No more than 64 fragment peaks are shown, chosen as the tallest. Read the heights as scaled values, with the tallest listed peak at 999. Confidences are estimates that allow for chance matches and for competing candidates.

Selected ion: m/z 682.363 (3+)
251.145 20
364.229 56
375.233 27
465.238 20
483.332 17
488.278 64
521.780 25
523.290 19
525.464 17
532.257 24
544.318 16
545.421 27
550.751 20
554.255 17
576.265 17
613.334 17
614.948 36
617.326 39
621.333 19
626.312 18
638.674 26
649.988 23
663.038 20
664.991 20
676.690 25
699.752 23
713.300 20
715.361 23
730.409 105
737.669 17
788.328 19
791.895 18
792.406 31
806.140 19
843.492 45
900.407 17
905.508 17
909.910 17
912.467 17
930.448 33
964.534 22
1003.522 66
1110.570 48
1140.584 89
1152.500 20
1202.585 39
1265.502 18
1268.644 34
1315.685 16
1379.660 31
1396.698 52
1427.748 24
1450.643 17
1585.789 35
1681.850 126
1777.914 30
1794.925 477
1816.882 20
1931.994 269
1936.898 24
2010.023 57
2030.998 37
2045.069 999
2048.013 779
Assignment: LHLVWQQHC(+57.02)IIEEIAR, near certain
Modified residues: carbamidomethylation on C9
Calculated mass: 2044.0676 Da
Cleavages seen: 12 of 15
Protein match: E3 ubiquitin-protein ligase UBR1 (Ubr1, O70481)
Position in protein: 1726-1741
Organism: Mus musculus
Annotated peaks: parent+ at 2045.069; y14+ at 1794.925; y15+ at 1931.994; y13+ at 1681.850; y6+ at 730.409; y9+ at 1140.584; y8+ at 1003.522; y4+ at 488.278; b3+ at 364.229; y11+ at 1396.698; y7+ at 843.492; b9+ at 1202.585; y5+ at 617.326; y10+ at 1268.644; y11-NH3+ at 1379.660; y14-NH3+ at 1777.914; parent-NH3+++ at 676.690; b8++ at 521.780; y10-NH3++ at 626.312; y12++ at 791.895; b7+ at 905.508; b10+ at 1315.685

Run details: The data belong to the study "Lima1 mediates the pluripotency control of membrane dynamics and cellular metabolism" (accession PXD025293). Organism(s): Mus musculus. The sample: treatment: proximity-dependent biotinylation of Lima1 interactors; extract: anti-biotin antibody enrichment of biotinylated peptides. The protease here was trypsin. Instrument: timsTOF Pro. These are deconvoluted peaks, so an ion of higher charge, the precursor included, can appear at its 1+ m/z.